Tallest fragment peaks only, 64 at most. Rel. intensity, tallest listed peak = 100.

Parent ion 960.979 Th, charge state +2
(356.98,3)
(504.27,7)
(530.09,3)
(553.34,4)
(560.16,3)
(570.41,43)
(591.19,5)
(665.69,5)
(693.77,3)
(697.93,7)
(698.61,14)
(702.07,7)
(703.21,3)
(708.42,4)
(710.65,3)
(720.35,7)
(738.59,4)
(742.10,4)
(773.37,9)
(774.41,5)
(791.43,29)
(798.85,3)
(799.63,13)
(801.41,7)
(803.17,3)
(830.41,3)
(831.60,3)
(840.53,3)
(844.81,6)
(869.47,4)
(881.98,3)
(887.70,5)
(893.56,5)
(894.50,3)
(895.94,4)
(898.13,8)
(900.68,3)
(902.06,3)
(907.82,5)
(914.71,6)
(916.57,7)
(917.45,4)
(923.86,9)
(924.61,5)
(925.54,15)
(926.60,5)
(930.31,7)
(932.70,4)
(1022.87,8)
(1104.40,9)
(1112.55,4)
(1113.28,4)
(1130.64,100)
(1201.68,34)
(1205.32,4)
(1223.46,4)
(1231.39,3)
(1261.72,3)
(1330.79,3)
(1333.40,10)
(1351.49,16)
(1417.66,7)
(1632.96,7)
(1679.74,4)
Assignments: b4 504.27, y5-NH3 553.34, y5 570.41, b5 591.19, y6 698.61, b6 720.35, b7-H2O 773.37, b7-H2O isotope 774.41, b7 791.43, y7 799.63, y15^2+ 840.53, b10-H2O 1104.40, y10-H2O 1112.55, y10 1130.64, y11 1201.68, b11 1223.46, y12 1330.79, b12 1351.49, y13 1417.66, b15 1632.96, y15 1679.74
Assignment: [+57.0215]-ALDFSEAPSFTQPLANR (prob. 60%)
Neutral mass: 1919.943 Da

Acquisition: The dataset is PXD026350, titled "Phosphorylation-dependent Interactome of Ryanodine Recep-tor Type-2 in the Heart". Species of origin: Mus musculus. Recorded for this sample: material: heart ventricle lysate; treatment: anti-RyR2 antibody. The proteins were cleaved with trypsin. Spectra were acquired by CID fragmentation; the instrument was LTQ Orbitrap Discovery. MS2 resolution: low (0.5 m/z tolerance).